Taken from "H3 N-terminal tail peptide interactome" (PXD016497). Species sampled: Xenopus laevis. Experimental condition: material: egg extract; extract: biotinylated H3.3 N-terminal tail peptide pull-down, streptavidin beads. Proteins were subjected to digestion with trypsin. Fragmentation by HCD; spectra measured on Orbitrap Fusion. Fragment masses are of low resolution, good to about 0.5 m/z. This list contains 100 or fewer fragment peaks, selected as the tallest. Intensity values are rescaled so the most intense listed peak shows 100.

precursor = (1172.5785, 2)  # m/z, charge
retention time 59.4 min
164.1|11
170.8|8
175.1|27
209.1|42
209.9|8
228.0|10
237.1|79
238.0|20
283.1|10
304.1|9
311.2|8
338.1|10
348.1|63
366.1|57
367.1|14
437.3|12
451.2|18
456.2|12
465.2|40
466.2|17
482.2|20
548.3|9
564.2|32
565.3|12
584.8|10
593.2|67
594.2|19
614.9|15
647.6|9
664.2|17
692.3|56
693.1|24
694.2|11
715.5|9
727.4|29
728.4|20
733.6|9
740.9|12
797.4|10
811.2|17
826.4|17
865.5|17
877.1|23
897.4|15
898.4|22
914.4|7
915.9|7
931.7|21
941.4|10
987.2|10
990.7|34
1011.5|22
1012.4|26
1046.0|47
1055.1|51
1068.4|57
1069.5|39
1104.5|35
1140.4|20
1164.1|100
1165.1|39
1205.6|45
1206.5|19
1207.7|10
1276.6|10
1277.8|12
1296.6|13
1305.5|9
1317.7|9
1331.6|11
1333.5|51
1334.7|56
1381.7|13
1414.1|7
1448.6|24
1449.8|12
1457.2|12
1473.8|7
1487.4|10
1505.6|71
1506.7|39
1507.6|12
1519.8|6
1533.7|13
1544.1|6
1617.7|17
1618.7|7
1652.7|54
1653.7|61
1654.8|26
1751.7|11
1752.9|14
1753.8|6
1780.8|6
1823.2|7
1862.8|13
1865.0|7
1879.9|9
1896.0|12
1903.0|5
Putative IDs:
#1 HVEVQVFGDQHGNAVYLFER [high]
Monoisotopic mass: 2343.1396 Da | Share of listed intensity explained: 57% | Stretches of unproven order: D9-Q10, G12-N13
Peaks accounted for:
m/z 175.1: y1
m/z 209.1: a2
m/z 237.1: b2
m/z 304.1: y2
m/z 338.1: a3
m/z 348.1: b3-H2O
m/z 366.1: b3
m/z 367.1: b3 iso1
m/z 451.2: y3
m/z 465.2: b4
m/z 466.2: b4 iso1
m/z 564.2: y4
m/z 593.2: b5
m/z 594.2: b5 iso1
m/z 664.2: a6
m/z 692.3: b6
m/z 693.1: b6 iso1
m/z 727.4: y5
m/z 826.4: y6
m/z 897.4: y7
m/z 1011.5: y8 or b9
m/z 1068.4: y9
m/z 1069.5: y9 iso1
m/z 1104.5: y19^2
m/z 1205.6: y10
m/z 1206.5: y10 iso1
m/z 1276.6: b11
m/z 1305.5: a12
m/z 1333.5: y11 or b12
m/z 1448.6: y12
m/z 1449.8: y12 iso1
m/z 1505.6: y13
m/z 1506.7: y13 iso1
m/z 1617.7: b15
m/z 1618.7: b15 iso1
m/z 1652.7: y14
m/z 1653.7: y14 iso1
m/z 1751.7: y15
m/z 1780.8: b16
m/z 1862.8: y16-NH3
m/z 1879.9: y16